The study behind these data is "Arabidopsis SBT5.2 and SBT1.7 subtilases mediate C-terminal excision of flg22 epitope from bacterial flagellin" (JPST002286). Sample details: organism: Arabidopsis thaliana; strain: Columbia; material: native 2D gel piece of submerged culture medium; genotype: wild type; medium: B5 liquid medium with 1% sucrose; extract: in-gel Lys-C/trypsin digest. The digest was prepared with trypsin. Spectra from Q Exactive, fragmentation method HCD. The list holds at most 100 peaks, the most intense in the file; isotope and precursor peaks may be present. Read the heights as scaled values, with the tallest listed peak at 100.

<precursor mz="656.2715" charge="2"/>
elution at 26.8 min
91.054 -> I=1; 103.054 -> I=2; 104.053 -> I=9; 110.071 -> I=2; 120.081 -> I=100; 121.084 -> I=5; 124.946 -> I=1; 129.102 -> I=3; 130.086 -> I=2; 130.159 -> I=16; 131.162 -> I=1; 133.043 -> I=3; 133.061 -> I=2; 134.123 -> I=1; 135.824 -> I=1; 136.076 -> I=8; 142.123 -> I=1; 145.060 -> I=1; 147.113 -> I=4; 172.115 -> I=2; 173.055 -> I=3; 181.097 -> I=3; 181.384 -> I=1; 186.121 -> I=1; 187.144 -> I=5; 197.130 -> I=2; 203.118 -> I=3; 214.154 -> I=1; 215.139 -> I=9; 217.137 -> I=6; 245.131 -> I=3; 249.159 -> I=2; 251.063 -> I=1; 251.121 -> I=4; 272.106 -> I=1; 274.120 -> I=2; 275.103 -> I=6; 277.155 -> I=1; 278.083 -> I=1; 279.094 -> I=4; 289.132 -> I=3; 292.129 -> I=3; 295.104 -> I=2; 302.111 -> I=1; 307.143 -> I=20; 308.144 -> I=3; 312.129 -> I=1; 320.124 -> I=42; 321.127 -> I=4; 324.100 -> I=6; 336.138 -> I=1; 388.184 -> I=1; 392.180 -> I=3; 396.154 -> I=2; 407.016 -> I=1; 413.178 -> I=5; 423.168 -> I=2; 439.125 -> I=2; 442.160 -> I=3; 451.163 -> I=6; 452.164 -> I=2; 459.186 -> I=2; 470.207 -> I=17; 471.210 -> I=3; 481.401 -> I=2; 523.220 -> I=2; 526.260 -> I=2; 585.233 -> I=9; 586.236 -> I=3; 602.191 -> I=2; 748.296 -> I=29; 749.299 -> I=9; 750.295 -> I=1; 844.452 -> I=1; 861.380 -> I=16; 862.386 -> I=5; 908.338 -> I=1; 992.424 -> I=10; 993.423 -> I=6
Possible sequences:
1) DGFMIYDYC(cam)K	99%
Mods: carbamidomethylation on C9
Chemical formula: C59H82N12O18S2
Precursor error: -2.1 ppm
Intensity explained: 79%
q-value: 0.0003
Assignments: 104.053 = M immonium, 120.081 = F immonium, 121.084 = F immonium isotope, 129.102 = y1-18, 130.086 = y1-17, 133.043 = C(cam) immonium, 136.076 = Y immonium, 145.060 = a2, 147.113 = y1, 173.055 = b2, 217.137 = internal MI-28, 245.131 = internal MI, 249.159 = internal IY-28, 277.155 = internal IY, 289.132 = y2-18, 292.129 = a3, 302.111 = b3-18, 307.143 = y2, 308.144 = y2 isotope, 320.124 = b3, 321.127 = b3 isotope, 324.100 = internal YC(cam), 336.138 = internal GFM, 392.180 = internal IYD, 423.168 = a4, 439.125 = internal DYC(cam), 442.160 = internal YDY, 451.163 = b4, 452.164 = b4 isotope, 470.207 = y3, 471.210 = y3 isotope, 523.220 = internal MIYD, 585.233 = y4, 586.236 = y4 isotope, 602.191 = internal YDYC(cam), 748.296 = y5, 749.299 = y5 isotope, 861.380 = y6, 862.386 = y6 isotope, 992.424 = y7, 993.423 = y7 isotope